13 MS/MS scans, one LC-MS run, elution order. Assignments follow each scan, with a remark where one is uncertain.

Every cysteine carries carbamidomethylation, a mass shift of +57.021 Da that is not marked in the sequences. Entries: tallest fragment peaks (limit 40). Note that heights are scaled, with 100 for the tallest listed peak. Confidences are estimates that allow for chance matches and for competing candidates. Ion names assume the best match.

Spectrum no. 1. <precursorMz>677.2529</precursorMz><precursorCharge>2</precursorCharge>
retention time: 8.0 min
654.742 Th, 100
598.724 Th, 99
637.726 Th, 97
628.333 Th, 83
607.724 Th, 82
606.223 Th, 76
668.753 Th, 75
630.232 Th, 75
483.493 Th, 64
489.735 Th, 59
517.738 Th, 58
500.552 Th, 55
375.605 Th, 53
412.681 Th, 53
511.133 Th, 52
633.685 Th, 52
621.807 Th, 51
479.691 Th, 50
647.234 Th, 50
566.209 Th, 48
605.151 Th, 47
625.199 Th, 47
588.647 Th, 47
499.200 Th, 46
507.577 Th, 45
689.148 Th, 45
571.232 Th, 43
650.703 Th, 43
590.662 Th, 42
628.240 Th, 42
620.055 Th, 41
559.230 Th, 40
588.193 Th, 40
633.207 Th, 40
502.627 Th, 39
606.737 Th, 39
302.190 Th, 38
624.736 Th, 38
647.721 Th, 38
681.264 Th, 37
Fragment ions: no ion series assigned
Possible identities: unknown

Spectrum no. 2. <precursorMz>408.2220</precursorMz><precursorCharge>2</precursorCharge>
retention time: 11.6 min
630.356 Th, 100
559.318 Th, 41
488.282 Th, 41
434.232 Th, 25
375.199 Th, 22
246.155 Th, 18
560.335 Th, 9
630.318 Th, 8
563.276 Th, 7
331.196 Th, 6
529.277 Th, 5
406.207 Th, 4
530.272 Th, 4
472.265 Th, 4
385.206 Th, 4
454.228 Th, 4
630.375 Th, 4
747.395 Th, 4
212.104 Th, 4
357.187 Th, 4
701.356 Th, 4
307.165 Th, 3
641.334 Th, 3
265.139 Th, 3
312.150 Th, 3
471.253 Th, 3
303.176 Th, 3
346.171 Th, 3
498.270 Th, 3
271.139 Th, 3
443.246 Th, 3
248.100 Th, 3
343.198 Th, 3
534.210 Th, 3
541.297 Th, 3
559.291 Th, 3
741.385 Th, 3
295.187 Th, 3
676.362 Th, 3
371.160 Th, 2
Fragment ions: 246.155: y(2) | 271.139: internal QAA | 307.165: y(6)-NH3++ | 357.187: y(3)-H2O | 375.199: y(3) | 385.206: internal AALE | 471.253: y(4)-NH3 | 488.282: y(4) | 559.318: y(5) | 630.356: y(6) | 741.385: y(7)-NH3
Possible identities:
1. GQAALEAR (prob. 0.99)

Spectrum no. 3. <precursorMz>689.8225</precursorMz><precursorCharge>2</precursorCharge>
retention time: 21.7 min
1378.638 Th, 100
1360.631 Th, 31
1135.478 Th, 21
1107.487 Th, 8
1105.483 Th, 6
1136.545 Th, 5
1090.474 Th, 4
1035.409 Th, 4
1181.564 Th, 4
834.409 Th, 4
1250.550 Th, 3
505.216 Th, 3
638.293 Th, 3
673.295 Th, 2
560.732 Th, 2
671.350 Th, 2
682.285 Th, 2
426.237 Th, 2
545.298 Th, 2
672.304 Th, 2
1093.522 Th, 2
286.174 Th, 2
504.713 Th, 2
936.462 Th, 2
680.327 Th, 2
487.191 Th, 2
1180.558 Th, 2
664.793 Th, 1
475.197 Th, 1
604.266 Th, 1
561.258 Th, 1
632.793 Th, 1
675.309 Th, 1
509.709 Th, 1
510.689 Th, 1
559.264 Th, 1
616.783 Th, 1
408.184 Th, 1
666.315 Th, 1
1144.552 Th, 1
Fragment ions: no ion series assigned
Possible identities: none found

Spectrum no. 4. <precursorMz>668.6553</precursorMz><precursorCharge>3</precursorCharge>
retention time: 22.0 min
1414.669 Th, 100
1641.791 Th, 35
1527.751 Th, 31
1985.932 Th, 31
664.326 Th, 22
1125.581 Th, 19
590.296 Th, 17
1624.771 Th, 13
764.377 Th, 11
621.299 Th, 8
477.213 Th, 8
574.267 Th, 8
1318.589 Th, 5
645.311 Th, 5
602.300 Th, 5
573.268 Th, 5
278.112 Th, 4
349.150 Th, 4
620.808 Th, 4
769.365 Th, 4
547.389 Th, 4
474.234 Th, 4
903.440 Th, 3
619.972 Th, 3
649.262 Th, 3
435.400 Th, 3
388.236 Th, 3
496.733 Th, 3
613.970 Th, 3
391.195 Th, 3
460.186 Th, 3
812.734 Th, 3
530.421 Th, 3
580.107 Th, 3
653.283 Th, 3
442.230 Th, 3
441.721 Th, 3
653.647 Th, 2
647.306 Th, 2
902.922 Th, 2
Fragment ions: no ion series assigned
Possible identities: unidentified

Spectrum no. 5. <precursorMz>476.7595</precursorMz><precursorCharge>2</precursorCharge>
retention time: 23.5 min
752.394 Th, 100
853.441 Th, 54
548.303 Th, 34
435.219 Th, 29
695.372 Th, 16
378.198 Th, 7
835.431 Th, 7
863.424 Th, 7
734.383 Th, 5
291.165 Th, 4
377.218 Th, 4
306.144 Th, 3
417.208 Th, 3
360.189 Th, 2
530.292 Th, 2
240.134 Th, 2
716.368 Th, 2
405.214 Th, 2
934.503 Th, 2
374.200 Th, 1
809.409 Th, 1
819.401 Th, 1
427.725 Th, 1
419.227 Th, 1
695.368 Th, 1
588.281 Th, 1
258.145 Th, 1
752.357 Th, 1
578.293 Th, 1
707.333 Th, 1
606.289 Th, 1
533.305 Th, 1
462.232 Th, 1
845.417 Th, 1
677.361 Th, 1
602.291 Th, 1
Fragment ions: no ion series assigned
Possible identities: unknown

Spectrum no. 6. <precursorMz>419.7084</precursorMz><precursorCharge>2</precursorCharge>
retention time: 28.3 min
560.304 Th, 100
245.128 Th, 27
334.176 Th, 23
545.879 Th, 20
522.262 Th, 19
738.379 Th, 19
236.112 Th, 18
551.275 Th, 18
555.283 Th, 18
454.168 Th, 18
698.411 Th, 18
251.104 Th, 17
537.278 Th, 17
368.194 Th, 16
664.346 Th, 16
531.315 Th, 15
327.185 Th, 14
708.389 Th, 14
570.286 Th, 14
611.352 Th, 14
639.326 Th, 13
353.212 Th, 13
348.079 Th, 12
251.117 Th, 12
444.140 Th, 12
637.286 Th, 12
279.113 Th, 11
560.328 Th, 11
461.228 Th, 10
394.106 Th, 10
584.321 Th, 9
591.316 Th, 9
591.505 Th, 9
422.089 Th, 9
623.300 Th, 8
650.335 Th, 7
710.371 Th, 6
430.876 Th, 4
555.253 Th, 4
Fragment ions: no ion series assigned
Possible identities: unassigned

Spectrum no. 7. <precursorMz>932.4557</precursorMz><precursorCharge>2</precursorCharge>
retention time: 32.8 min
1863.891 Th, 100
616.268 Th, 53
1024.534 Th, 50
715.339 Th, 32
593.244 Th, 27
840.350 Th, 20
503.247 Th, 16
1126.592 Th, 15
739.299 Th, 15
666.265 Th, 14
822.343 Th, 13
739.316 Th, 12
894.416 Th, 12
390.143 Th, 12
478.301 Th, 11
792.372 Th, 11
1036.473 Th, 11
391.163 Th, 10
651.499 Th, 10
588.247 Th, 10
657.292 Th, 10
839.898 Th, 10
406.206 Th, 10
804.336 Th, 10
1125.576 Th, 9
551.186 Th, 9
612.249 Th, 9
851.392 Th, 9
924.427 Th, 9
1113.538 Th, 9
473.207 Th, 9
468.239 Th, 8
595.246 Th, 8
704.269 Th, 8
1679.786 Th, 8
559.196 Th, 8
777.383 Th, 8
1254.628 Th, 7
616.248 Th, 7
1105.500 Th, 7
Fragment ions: no ion series assigned
Possible identities: no peptide assigned

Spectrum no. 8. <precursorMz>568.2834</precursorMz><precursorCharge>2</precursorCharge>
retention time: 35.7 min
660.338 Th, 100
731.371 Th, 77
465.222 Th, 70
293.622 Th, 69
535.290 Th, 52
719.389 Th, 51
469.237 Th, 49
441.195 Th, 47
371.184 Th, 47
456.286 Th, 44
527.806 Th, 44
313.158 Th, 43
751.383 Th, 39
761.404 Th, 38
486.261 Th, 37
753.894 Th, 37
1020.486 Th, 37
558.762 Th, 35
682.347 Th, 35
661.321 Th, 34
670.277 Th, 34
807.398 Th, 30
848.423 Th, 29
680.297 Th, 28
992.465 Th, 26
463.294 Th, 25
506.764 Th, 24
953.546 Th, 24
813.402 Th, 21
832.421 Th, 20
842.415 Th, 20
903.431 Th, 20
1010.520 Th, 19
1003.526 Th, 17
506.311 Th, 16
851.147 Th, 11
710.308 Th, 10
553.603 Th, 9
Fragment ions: no ion series assigned
Possible identities: none found

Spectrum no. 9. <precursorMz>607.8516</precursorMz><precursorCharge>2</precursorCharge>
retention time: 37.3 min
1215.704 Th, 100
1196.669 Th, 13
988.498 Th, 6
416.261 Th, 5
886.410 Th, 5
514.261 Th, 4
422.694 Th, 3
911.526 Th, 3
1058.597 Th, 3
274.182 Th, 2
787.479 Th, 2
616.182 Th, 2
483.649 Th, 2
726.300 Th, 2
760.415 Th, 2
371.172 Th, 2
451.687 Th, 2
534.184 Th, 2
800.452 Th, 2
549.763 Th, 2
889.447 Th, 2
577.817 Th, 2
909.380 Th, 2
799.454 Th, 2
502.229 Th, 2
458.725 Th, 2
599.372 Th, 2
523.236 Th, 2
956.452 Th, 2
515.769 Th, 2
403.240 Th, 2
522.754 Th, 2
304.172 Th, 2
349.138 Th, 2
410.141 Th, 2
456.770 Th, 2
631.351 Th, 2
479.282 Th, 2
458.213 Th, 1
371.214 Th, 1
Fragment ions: 304.172: b(2) | 416.261: y(4) | 456.770: b(8)++ | 514.261: y(5)-NH3 | 799.454: b(7) | 911.526: y(9) | 1058.597: y(10)
Possible identities:
1. RFPIAVDLGAR (prob. 0.60)

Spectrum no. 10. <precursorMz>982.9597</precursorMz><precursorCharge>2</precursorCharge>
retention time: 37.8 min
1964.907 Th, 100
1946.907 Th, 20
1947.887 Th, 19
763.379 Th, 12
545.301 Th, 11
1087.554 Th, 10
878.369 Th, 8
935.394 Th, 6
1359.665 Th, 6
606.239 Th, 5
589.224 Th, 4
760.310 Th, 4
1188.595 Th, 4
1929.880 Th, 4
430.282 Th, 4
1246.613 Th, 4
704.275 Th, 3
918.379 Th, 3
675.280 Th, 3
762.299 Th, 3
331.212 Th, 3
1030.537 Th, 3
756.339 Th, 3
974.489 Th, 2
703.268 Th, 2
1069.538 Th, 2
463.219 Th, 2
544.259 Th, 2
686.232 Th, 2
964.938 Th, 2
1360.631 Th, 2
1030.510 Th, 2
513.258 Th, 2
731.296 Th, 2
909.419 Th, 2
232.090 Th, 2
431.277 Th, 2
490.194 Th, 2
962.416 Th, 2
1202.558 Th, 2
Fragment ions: no ion series assigned
Possible identities: unknown

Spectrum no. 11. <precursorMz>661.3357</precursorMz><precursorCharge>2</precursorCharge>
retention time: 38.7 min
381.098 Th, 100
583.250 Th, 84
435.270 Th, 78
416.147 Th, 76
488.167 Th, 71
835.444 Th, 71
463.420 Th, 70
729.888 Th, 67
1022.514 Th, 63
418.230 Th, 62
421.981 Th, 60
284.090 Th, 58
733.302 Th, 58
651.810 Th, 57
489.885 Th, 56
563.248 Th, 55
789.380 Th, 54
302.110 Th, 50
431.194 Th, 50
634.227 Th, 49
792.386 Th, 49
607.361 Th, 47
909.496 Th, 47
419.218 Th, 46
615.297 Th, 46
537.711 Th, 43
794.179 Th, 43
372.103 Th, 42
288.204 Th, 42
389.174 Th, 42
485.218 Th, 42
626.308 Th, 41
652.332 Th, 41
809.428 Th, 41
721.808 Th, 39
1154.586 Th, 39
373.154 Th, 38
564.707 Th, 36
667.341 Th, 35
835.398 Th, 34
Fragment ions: no ion series assigned
Possible identities: no peptide assigned

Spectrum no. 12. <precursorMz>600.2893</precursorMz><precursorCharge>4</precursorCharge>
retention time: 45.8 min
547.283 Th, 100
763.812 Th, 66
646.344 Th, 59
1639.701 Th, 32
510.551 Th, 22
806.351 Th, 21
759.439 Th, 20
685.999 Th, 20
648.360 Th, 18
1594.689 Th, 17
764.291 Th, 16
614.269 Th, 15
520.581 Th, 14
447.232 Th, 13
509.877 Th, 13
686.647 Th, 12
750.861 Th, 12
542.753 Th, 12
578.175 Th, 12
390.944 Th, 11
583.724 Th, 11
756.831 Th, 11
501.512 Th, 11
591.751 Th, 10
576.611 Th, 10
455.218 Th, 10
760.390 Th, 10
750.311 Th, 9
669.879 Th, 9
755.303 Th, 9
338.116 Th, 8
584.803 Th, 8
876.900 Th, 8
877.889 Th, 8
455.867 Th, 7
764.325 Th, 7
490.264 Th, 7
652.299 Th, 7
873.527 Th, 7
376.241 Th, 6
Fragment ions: no ion series assigned
Possible identities: unassigned

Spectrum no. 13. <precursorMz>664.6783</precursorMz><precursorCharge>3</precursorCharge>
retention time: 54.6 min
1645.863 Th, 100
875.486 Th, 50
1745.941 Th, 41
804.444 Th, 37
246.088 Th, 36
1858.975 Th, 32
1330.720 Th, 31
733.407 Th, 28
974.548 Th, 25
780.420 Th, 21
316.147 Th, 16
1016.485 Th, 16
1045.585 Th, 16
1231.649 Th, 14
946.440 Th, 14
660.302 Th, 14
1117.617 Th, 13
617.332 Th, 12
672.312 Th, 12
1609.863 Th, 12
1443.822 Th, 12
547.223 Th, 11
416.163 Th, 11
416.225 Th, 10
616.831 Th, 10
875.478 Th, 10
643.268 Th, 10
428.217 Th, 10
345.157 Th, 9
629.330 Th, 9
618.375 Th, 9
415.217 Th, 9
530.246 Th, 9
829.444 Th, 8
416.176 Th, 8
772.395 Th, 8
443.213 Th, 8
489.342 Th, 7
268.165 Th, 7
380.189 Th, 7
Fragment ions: no ion series assigned
Possible identities: no peptide assigned

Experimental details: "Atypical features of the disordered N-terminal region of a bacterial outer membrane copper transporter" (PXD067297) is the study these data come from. Species sampled: Caulobacter vibrioides NA1000. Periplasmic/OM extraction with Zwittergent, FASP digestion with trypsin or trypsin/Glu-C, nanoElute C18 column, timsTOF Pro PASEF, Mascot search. The proteins had been digested by trypsin. MS used: timsTOF Pro.